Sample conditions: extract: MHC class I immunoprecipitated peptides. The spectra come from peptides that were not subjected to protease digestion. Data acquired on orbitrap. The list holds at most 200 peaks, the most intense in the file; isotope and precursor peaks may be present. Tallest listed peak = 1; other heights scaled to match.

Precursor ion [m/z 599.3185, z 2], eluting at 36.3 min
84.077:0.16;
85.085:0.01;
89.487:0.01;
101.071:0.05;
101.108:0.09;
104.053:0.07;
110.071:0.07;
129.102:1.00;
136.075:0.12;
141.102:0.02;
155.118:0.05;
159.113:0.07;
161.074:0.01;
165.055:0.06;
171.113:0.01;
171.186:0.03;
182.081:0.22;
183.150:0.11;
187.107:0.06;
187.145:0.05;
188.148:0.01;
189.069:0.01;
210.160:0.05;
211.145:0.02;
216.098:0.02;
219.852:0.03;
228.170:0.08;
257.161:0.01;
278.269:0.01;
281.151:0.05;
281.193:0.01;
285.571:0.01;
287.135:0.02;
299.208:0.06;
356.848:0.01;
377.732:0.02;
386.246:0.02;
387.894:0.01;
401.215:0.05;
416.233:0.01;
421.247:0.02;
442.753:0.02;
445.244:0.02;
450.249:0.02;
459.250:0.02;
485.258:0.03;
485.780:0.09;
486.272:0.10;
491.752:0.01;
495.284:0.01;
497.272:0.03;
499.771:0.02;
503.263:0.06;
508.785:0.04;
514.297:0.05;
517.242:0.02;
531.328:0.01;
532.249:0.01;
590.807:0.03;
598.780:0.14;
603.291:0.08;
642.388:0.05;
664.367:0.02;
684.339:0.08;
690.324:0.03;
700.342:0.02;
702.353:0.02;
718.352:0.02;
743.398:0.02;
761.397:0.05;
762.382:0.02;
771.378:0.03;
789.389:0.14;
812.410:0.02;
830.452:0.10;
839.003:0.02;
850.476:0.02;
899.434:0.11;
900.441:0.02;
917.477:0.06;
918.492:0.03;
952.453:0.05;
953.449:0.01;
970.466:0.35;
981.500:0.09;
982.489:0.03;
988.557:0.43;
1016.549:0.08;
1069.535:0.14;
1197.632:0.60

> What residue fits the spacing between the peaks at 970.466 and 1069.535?
A residue mass of 99.068, that of valine (V), matches the observed gap of 99.069.

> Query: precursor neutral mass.
1196.622 Da, found by subtracting 1.00728 from the m/z and multiplying the difference by 2.

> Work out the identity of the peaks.
182.081 y1, 281.151 y2, 684.339 y6, 812.410 y7, 899.434 y8, 970.466 y9, 1069.535 y10, 228.170 b2, 299.208 b3, 386.246 b4, 514.297 b5, 642.388 b6, 830.452 b8, 917.477 b9, 459.250 b9²⁺, 1016.549 b10, 508.785 b10²⁺, 952.453 y9-H2O, 210.160 b2-H2O, 211.145 b2-NH3, 281.193 b3-H2O, 497.272 b5-NH3, 450.249 b9-H2O²⁺, 499.771 b10-H2O²⁺, 101.108 a1, 988.557 a10, 590.807 precursor-NH3²⁺, 1197.632 precursor, 287.135 ASQ internal, 401.215 SQKG internal, 101.071 Q immonium, 104.053 M immonium, 136.075 Y immonium, 900.441 y8 M+1, 953.449 y9-H2O M+1

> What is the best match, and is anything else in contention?
KVASQKGMSVY (almost certain, 99%)

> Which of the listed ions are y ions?
y1, y2, y6, y7, y8, y9 and y10.

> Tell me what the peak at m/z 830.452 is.
The ion b8 gives the peak at m/z 830.452; it corresponds to the first 8 residues (KVASQKGM), charge 1+.